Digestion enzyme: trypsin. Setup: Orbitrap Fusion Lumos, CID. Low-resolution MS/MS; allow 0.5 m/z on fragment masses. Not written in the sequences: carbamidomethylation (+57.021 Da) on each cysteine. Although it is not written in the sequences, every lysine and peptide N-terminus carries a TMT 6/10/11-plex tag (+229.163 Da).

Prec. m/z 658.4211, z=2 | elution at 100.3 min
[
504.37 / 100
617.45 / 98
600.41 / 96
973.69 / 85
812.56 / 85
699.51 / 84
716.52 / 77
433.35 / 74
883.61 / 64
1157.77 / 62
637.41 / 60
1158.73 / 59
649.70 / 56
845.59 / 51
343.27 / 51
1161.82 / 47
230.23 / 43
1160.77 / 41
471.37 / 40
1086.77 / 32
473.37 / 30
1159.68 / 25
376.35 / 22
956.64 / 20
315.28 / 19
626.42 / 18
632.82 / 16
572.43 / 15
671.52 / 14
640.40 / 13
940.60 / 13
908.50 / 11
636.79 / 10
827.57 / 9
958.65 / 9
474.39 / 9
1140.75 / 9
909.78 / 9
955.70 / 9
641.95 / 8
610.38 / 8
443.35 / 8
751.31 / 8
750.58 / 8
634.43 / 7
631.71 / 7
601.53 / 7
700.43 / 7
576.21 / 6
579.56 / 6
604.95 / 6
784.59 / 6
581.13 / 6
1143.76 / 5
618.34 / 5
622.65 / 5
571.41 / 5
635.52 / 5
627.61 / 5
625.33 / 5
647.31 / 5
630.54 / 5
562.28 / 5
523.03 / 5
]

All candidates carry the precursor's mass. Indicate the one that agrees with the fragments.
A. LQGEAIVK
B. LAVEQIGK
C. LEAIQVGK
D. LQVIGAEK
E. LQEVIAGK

E, i.e. LQEVIAGK.

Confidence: 0.99
Matched peaks: 315.28 a1; 343.27 b1; 376.35 y1; 433.35 y2; 443.35 a2; 471.37 b2; 504.37 y3; 572.43 a3; 600.41 b3; 601.53 b3 isotope; 617.45 y4; 618.34 y4 isotope; 649.70 p-H2O++; 671.52 a4; 699.51 b4; 700.43 b4 isotope; 716.52 y5; 784.59 a5; 812.56 b5; 827.57 y6-H2O; 845.59 y6; 883.61 b6; 940.60 b7; 955.70 y7-H2O; 956.64 y7-NH3; 973.69 y7